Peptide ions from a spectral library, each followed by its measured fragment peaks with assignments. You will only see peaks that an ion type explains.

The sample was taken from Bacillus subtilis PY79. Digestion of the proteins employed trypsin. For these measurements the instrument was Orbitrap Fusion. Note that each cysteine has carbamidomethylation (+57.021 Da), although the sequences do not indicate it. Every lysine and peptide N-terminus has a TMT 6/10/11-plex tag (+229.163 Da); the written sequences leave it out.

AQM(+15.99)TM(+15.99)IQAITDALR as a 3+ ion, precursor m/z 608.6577
101.0713	8	imm. Q
175.1194	30	y1
215.1385	7	IT internal
230.1708	41	intact tag
288.1200	10	TDA internal
301.2083	10	b1
313.1881	7	IQA internal
359.2416	57	y3
429.2675	47	b2
474.2686	13	y4
512.3046	10	b3-CH4SO
575.3167	37	y5
576.3058	26	b3
613.3530	13	b4-CH4SO
659.3410	100	b4-H2O
677.3515	62	b4
688.4010	47	y6
759.4382	92	y7
760.3873	31	b5-CH4SO
806.3748	25	b5-H2O
824.3871	51	b5
869.4871	14	y8-H2O
870.4725	39	y8-NH3
873.4727	9	b6-CH4SO
887.4973	62	y8
937.4704	9	b6
1000.5806	34	y9
Confidence in the match: very strong, 99%